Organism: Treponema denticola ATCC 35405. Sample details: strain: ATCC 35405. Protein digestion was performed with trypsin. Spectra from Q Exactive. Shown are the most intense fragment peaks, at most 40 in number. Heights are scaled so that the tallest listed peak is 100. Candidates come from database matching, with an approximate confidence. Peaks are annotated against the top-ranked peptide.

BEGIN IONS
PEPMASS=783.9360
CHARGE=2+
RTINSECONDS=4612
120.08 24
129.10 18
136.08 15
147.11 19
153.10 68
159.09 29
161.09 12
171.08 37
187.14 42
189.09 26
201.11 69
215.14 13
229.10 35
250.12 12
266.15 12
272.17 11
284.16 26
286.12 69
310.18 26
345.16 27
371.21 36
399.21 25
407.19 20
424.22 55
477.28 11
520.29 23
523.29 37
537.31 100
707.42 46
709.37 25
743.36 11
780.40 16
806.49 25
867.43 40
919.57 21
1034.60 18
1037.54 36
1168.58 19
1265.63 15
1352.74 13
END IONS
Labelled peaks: 272.17 -> y2 +PR, 537.31 -> y5 +PPA, 707.42 -> y7 +GI, 806.49 -> y8 +V, 919.57 -> y9 +L, 1034.60 -> y10 +D, 1352.74 -> y13 +GNF, 215.14 -> b2 +TL, 520.29 -> y5-NH3, 187.14 -> a2, 266.15 -> PPA internal, 120.08 -> imm F
Rank 1: TLGNFDLVGIPPAPR - 0.99
Elemental formula: C72H115N19O20
Intensity explained: 29%
Cleavages seen: 7 of 14
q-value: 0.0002
Protein: Chaperone protein DnaK (dnaK, Q73Q16)
Position in protein: 447-461
Species: Treponema denticola
Observed mass: 1565.857 Da
Order not fixed by the main ion series: T1-L2, G3-F5, G9-I10, P11-A13, P14-R15
Likely also present: STLPMGISAWVNYK (2+), giving 147.11 -> y1, 189.09 -> b2, 310.18 -> y2, 424.22 -> y3, 523.29 -> y4, 709.37 -> y5, 780.40 -> y6, 867.43 -> y7, 1037.54 -> y9, 1168.58 -> y10, 1265.63 -> y11